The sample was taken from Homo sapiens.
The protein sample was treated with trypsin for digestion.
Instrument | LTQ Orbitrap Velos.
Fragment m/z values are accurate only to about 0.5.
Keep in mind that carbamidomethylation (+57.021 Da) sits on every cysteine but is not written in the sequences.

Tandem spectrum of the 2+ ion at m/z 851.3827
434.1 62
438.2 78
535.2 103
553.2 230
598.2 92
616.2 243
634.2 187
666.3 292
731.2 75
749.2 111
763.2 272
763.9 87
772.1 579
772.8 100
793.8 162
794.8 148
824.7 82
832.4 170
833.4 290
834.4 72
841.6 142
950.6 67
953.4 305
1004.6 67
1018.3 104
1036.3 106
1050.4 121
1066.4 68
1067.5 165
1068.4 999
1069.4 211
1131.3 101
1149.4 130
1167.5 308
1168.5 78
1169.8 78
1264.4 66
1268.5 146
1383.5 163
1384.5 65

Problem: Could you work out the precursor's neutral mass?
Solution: Subtract 1.00728 from the m/z and multiply the result by 2: 1700.751 Da.

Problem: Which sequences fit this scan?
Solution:
- SACDTVDTWLDDTAK[+4.0251] [99%]

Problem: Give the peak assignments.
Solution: y4 438.2, y5 553.2, y6 666.3, y8 953.4, y9 1068.4, y10 1167.5, y11 1268.5, y12 1383.5, y13++ 772.1, b4 434.1, b6 634.2, b7 749.2, b9 1036.3, b10 1149.4, b11 1264.4, y9-H2O 1050.4, b6-H2O 616.2, b7-H2O 731.2, b9-H2O 1018.3, b10-H2O 1131.3, b5 or y5-H2O 535.2, y9 13C 1069.4, y10 13C 1168.5, y12 13C 1384.5